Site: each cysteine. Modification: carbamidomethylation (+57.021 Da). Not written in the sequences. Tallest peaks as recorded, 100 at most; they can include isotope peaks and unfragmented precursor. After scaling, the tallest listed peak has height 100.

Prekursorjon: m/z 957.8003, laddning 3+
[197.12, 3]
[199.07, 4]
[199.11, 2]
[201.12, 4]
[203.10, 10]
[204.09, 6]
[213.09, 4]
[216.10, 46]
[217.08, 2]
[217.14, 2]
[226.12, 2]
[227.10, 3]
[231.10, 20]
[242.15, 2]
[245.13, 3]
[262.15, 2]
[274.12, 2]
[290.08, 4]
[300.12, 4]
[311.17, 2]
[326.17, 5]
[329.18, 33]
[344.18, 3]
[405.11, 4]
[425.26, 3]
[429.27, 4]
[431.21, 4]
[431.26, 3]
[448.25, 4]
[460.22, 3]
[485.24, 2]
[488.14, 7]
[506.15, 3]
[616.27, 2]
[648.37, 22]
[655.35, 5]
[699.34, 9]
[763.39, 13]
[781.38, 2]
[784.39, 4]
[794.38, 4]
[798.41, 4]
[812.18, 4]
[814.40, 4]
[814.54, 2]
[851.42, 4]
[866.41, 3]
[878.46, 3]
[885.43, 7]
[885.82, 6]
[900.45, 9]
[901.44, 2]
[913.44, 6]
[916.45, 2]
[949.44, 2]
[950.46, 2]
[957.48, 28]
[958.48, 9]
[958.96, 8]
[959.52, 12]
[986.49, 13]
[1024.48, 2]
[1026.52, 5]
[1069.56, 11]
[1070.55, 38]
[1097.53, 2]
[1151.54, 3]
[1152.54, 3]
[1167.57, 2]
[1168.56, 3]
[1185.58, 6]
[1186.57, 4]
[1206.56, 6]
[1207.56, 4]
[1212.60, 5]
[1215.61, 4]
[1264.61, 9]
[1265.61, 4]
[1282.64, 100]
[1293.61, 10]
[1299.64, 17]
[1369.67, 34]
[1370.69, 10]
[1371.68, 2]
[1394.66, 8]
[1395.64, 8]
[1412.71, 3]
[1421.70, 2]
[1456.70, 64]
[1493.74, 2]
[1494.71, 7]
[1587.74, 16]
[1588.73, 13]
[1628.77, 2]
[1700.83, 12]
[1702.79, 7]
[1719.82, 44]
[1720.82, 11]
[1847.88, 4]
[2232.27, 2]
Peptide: TELTTDIYSKPEVTSGYTTETEHIR
Confidence: firm
Mods: none | Elemental formula: C124H195N31O47 | Calculated monoisotopic mass: 2870.3822 Da | Intensity explained: 21% | Bonds covered: 13 of 24 | Order not shown by the fragments: T1-E2, T4-S9, P11-E12, G16-Y17, T21-E22, H23-R25
Ion assignments:
a2 203.10
b2-H2O 213.09
b2 231.10
b3-H2O 326.17
b3 344.18
y3 425.26
internal LTTD 431.21
y8-NH3++ 485.24
y5 655.35
b14-NH3++ 781.38
y6 784.39
y7 885.43
y8 986.49
b9 1024.48
y19-NH3++ 1097.53
y10 1206.56
y22++ 1264.61
y11 1293.61
y12 1394.66
y13 1493.74
y15-NH3 1702.79
y15 1719.82
y15 M+1 1720.82
y16 1847.88
Further peaks fit a co-eluting peptide: SQLMSSPDLGHDLSSVSR (2+, m/z 958.46): b2 216.10, y2 262.15, b3 329.18, y4 448.25, b4 460.22, y6 648.37, y7 763.39, y8 900.45, y9 957.48, y10 1070.55, y11 1185.58, y12 1282.64, y13 1369.67, y14 1456.70, y15 1587.74, y16 1700.83

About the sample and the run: The origin of the sample is Schistosoma mansoni. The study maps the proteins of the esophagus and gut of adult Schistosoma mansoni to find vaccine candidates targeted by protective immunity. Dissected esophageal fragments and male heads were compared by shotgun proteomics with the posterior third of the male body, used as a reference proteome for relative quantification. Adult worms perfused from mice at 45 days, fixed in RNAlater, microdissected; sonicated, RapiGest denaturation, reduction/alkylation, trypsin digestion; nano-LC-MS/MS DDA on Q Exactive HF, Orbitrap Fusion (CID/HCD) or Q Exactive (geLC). Proteolysis: trypsin.